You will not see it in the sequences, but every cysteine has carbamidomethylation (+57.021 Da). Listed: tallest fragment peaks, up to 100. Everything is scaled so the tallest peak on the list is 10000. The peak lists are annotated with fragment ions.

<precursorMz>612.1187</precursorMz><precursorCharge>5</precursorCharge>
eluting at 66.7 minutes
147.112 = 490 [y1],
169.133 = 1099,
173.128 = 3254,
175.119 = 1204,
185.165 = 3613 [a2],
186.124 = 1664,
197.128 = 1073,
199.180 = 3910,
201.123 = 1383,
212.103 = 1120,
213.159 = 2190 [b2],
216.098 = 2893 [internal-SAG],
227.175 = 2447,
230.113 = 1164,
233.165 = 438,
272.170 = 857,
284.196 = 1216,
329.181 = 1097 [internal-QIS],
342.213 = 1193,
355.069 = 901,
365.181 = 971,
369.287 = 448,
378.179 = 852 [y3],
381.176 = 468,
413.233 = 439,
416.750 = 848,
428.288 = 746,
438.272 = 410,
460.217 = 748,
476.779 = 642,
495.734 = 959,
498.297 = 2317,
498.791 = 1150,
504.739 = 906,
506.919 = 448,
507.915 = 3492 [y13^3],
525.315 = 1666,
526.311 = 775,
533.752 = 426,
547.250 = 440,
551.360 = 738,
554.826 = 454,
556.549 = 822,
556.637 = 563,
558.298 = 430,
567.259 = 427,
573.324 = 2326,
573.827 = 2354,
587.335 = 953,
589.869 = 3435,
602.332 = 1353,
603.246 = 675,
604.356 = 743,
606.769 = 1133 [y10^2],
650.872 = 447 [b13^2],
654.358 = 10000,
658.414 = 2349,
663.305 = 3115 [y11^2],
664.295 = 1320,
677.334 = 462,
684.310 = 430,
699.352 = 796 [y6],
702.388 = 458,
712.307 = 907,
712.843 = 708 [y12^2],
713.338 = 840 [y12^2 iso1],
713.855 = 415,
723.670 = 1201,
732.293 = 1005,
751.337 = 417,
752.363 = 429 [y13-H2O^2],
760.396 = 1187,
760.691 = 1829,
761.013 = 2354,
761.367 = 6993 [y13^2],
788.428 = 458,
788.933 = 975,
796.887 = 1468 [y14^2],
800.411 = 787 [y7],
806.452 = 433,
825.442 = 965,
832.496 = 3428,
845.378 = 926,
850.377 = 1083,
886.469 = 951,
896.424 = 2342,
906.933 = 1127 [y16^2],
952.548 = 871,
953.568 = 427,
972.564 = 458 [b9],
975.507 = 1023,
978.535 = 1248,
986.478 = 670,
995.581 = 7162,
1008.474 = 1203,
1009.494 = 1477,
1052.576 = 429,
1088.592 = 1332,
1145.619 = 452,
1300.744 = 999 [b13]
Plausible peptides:
#1 VIILNHPGQISAGYAPVLDCHTAHIACK selected as M+1 (90%)
Molecular formula: C135H215N39O38S2; Share of listed intensity explained: 24%; Bond coverage: 13 of 27; Protein match: Elongation factor 1-alpha 1 (EEF1A1, P68104); Protein positions: 344-371

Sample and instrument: Sample from Homo sapiens. The sample: strain: NB4; material: cells; medium: RPMI-1640; method: label-free nanoLC-MS/MS, Q Exactive, Top10 HCD. Fragmentation used: HCD.